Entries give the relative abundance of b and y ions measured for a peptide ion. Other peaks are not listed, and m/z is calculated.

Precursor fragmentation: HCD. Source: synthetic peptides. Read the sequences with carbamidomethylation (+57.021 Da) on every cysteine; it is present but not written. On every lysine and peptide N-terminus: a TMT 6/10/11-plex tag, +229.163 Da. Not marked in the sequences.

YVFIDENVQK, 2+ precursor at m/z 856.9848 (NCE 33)
	393.234 | 100 (b1)
	492.302 | 75 (b2)
	376.276 | 55 (y1)
	639.370 | 53 (b3)
	504.334 | 45 (y2)
	867.481 | 44 (b5)
	846.488 | 40 (y5)
	961.515 | 30 (y6)
	1221.668 | 26 (y8)
	752.454 | 22 (b4)
	717.446 | 19 (y4)
	1074.599 | 17 (y7)
	1110.567 | 17 (b7)
	1320.736 | 16 (y9)
	603.403 | 15 (y3)
	996.524 | 13 (b6)
	1209.635 | 10 (b8)
	1337.694 | 5 (b9)

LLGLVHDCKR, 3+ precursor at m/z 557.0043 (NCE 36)
	346.707 | 100 (y3++)
	663.879 | 50 (y9++)
	626.444 | 46 (b4)
	725.512 | 44 (b5)
	175.119 | 40 (y1)
	747.947 | 37 (b9++)
	343.254 | 32 (b1)
	977.598 | 27 (b7)
	513.360 | 26 (b3)
	607.337 | 24 (y8++)
	456.338 | 15 (b2)
	404.221 | 14 (y4++)
	472.750 | 12 (y5++)
	692.407 | 12 (y3)
	522.285 | 11 (y6++)
	944.493 | 11 (y5)
	807.434 | 8 (y4)
	489.303 | 7 (b7++)
	431.789 | 6 (b6++)
	862.571 | 5 (b6)
	1043.562 | 5 (y6)
	578.827 | 4 (y7++)
	266.692 | 3 (y2++)

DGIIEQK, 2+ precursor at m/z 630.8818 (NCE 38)
	376.276 | 100 (y1)
	515.303 | 83 (b3)
	345.197 | 73 (b1)
	628.387 | 56 (b4)
	504.334 | 54 (y2)
	746.461 | 49 (y4)
	633.377 | 47 (y3)
	757.429 | 44 (b5)
	402.219 | 33 (b2)
	916.567 | 33 (y6)
	885.488 | 11 (b6)

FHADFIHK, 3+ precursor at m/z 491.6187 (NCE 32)
	350.684 | 100 (b4++)
	513.335 | 92 (y2)
	257.171 | 89 (y2++)
	376.276 | 57 (y1)
	700.362 | 42 (b4)
	424.219 | 34 (b5++)
	847.430 | 31 (b5)
	960.514 | 16 (b6)
	626.419 | 10 (y3)
	313.713 | 8 (y3++)
	387.247 | 8 (y4++)
	257.652 | 6 (b2++)
	293.171 | 6 (b3++)
	548.809 | 5 (y7++)
	585.335 | 5 (b3)
	480.761 | 4 (b6++)
	549.290 | 4 (b7++)
	773.487 | 4 (y4)
	444.761 | 3 (y5++)
	888.514 | 3 (y5)
	480.279 | 2 (y6++)
	959.551 | 2 (y6)

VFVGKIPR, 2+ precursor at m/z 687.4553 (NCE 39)
	329.239 | 100 (b1)
	476.307 | 74 (b2)
	1045.672 | 63 (y7)
	272.172 | 61 (y2)
	175.119 | 41 (y1)
	495.331 | 34 (b5++)
	575.375 | 32 (b3)
	632.397 | 28 (b4)
	799.535 | 27 (y5)
	898.604 | 22 (y6)
	551.873 | 17 (b6++)
	385.256 | 12 (y3)
	989.655 | 11 (b5)
	742.514 | 7 (y4)
	523.340 | 6 (y7++)
	400.271 | 4 (y5++)
	1102.739 | 4 (b6)

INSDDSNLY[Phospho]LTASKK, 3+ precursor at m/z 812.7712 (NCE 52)
	343.254 | 100 (b1)
	774.383 | 100 (b5)
	376.276 | 78 (y1)
	457.297 | 61 (b2)
	659.356 | 61 (b4)
	975.458 | 49 (b7)
	861.415 | 26 (b6)
	544.329 | 23 (b3)
	820.566 | 11 (y3)
	446.305 | 7 (y4++)
	891.603 | 7 (y4)
	1088.542 | 7 (b8)
	733.534 | 6 (y2)
	992.650 | 5 (y5)